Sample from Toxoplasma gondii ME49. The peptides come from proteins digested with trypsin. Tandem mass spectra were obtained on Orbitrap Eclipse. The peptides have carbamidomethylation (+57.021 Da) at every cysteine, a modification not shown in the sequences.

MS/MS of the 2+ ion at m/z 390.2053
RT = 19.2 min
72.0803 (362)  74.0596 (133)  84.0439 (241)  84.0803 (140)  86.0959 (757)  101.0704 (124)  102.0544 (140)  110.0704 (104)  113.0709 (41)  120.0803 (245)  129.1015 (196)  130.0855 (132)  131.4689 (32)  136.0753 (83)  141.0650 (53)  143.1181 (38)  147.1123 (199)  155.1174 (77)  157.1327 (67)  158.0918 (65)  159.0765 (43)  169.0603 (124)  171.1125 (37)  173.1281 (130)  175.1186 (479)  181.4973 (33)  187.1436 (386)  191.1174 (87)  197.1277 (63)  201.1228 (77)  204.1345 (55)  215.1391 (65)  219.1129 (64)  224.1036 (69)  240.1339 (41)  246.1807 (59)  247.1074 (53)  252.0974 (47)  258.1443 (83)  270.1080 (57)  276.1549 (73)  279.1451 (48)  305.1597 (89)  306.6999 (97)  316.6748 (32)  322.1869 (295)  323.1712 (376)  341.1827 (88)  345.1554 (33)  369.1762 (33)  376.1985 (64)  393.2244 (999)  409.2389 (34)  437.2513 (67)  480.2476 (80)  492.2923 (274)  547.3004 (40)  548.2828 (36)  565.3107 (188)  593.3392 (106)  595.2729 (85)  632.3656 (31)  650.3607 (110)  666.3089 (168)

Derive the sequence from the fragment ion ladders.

A precursor at m/z 390.2053 with charge 2+ means a neutral mass of 778.396 Da.

y series (read from the C-terminus; start 19.018, water plus a proton):
y1 175.1186: +156.1008 = R
y2 322.1869: +147.0683 = F
y3 393.2244: +71.0375 = A
y4 492.2923: +99.0679 = V
y5 593.3392: +101.0469 = T
y6 650.3607: +57.0215 = G
Interval from the last y ion to the full peptide (MH+): 129.04 = E

Answer: the peptide is EGTVAFR, with calculated mass 778.397 Da.

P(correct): 99%
Fragment assignments: 393.2244 is y3, 175.1186 is y1, 72.0803 is immonium V, 322.1869 is y2, 492.2923 is y4, 120.0803 is immonium F, 84.0439 is immonium E-H2O, 102.0544 is a1, 74.0596 is immonium T, 173.1281 is TV-CO internal, 169.0603 is b2-H2O, 650.3607 is y6, 593.3392 is y5, 305.1597 is y2-NH3, 191.1174 is AF-CO internal, 258.1443 is GTV internal, 201.1228 is TV internal, 158.0918 is y1-NH3, 219.1129 is AF internal, 376.1985 is y3-NH3, 270.1080 is b3-H2O, 159.0765 is a2, 240.1339 is GTV-H2O internal, 143.1181 is VA-CO internal, 171.1125 is VA internal, 369.1762 is b4-H2O, 316.6748 is y6-H2O++